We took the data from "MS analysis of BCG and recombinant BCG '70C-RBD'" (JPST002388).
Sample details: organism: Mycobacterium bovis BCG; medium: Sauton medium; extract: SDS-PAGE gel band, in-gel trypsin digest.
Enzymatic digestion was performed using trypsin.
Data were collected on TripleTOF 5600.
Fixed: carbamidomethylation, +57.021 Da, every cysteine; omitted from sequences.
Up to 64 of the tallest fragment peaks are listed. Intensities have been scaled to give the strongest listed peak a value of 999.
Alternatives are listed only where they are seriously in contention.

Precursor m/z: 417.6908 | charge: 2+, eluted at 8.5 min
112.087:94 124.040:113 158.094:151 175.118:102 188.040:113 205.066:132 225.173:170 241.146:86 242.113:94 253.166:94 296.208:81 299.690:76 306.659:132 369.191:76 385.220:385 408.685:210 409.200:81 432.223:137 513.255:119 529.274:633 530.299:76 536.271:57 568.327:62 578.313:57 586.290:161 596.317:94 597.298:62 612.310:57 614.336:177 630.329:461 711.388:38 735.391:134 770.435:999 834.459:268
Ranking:
#1 GM[Oxidation]TPQER: confident
PTMs: oxidation on M2; Formula: C32H55N11O13S; Precursor error: -3.7 ppm; Share of listed intensity explained: 38%; Backbone bonds with an ion: 4 of 6; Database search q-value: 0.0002
Peaks accounted for:
112.087 94 immonium R-NH3
124.040 113 ?
158.094 151 y1-NH3
175.118 102 y1
188.040 113 ?
205.066 132 b2
225.173 170 ?
241.146 86 ?
242.113 94 b3-CH4SO
253.166 94 ?
296.208 81 ?
299.690 76 ?
306.659 132 y5-H2O^2
369.191 76 ?
385.220 385 ?
408.685 210 precursor-H2O^2
409.200 81 ?
432.223 137 y3
513.255 119 ?
529.274 633 y4
530.299 76 ?
536.271 57 ?
568.327 62 ?
578.313 57 ?
586.290 161 ?
596.317 94 ?
597.298 62 ?
612.310 57 y5-H2O
614.336 177 ?
630.329 461 y5
711.388 38 ?
735.391 134 ?
770.435 999 ?
834.459 268 ?